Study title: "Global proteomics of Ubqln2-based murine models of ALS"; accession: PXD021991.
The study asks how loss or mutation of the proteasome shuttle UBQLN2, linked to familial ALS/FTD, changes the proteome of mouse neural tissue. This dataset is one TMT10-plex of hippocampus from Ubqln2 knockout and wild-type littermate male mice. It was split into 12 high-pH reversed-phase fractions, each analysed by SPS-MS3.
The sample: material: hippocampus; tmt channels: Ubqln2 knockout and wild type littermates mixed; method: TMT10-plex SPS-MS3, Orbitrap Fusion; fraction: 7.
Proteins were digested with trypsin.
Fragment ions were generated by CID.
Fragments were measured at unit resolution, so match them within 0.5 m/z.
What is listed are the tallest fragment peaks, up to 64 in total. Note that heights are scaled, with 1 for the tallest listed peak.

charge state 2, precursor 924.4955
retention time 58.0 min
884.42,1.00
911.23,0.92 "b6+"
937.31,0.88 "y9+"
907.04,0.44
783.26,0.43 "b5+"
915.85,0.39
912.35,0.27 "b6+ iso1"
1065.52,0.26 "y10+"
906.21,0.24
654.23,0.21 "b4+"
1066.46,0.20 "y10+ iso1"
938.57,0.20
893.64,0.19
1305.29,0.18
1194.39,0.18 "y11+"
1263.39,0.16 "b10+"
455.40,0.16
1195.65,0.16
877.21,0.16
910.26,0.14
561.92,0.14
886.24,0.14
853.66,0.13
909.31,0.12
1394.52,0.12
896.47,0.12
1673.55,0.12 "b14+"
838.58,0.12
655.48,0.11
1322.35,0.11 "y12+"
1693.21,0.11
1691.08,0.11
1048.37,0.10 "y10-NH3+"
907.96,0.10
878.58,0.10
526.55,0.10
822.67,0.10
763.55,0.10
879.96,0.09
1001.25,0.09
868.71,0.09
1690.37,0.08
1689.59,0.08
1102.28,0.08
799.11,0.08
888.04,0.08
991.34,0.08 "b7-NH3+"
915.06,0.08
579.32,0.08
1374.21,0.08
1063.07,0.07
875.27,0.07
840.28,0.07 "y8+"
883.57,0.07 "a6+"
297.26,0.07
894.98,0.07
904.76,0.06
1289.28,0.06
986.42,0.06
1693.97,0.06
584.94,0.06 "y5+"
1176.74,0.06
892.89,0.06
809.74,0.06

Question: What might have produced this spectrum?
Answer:
- (tmt)-PQAQEQPPASPEALR (0.99)

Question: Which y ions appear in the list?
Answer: y5, y8, y9, y10, y11 and y12.

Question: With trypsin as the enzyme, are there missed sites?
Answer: Missed sites: 0.

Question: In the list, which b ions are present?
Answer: b4, b5, b6, b10 and b14.

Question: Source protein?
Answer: Proline dehydrogenase 1, mitochondrial (Prodh, Q9WU79, Mus musculus), residues 23 to 37.